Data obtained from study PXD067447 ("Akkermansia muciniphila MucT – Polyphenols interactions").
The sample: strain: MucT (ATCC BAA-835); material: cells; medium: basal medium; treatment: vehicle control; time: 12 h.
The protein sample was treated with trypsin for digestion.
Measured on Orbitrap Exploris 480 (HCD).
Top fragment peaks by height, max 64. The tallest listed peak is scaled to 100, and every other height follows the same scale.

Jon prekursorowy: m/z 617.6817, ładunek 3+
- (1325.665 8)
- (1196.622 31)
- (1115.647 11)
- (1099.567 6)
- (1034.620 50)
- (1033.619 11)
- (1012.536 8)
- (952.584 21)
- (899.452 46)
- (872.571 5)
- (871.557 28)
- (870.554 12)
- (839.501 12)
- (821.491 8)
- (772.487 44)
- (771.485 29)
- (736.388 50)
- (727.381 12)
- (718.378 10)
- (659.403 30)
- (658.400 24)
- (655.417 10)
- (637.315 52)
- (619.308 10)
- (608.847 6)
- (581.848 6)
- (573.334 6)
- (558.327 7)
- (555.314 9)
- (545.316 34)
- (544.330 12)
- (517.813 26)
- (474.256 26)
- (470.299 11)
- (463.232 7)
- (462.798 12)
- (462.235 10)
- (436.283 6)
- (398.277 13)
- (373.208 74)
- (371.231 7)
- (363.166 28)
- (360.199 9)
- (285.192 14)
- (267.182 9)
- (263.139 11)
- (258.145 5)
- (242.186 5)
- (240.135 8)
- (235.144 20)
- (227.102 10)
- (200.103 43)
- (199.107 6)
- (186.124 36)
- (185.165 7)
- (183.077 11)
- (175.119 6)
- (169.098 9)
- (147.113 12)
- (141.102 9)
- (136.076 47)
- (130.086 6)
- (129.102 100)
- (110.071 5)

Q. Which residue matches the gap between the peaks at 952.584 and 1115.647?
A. The step is 163.063; tyrosine (Y) has residue mass 163.063 and matches it.

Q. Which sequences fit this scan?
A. {"GKVIKEPSLYVYTPEK": "99%"}

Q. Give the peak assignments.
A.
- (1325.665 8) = y11
- (1196.622 31) = y10
- (1115.647 11) = b10
- (1099.567 6) = y9
- (1034.620 50) = ?
- (1033.619 11) = ?
- (1012.536 8) = y8
- (952.584 21) = b9
- (899.452 46) = y7
- (872.571 5) = ?
- (871.557 28) = ?
- (870.554 12) = ?
- (839.501 12) = b8
- (821.491 8) = b8-H2O
- (772.487 44) = ?
- (771.485 29) = ?
- (736.388 50) = y6
- (727.381 12) = y12^2
- (718.378 10) = y6-H2O
- (659.403 30) = ?
- (658.400 24) = ?
- (655.417 10) = b6
- (637.315 52) = y5
- (619.308 10) = y5-H2O
- (608.847 6) = ?
- (581.848 6) = ?
- (573.334 6) = ?
- (558.327 7) = b10^2
- (555.314 9) = ?
- (545.316 34) = ?
- (544.330 12) = ?
- (517.813 26) = ?
- (474.256 26) = y4
- (470.299 11) = int(VIKE)
- (463.232 7) = ?
- (462.798 12) = ?
- (462.235 10) = ?
- (436.283 6) = ?
- (398.277 13) = b4
- (373.208 74) = y3
- (371.231 7) = int(IKE)
- (363.166 28) = ?
- (360.199 9) = ?
- (285.192 14) = b3
- (267.182 9) = b3-H2O
- (263.139 11) = int(YV)
- (258.145 5) = y2-H2O
- (242.186 5) = int(IK)
- (240.135 8) = ?
- (235.144 20) = int(YV-CO)
- (227.102 10) = int(EP)
- (200.103 43) = ?
- (199.107 6) = int(TP)
- (186.124 36) = b2
- (185.165 7) = ?
- (183.077 11) = ?
- (175.119 6) = ?
- (169.098 9) = b2-NH3
- (147.113 12) = y1
- (141.102 9) = ?
- (136.076 47) = Y immonium
- (130.086 6) = y1-NH3
- (129.102 100) = y1-H2O
- (110.071 5) = ?

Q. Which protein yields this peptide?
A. Prepilin-type N-terminal cleavage/methylation domain-containing protein (Amuc_1524, B2ULF8), residues 201 to 216.

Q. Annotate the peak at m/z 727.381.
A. Ion: y12^2. m/z: 727.381. Corresponds to the last 12 residues (KEPSLYVYTPEK), charge 2+.

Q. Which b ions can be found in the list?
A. b2, b3, b4, b6, b8, b9 and b10.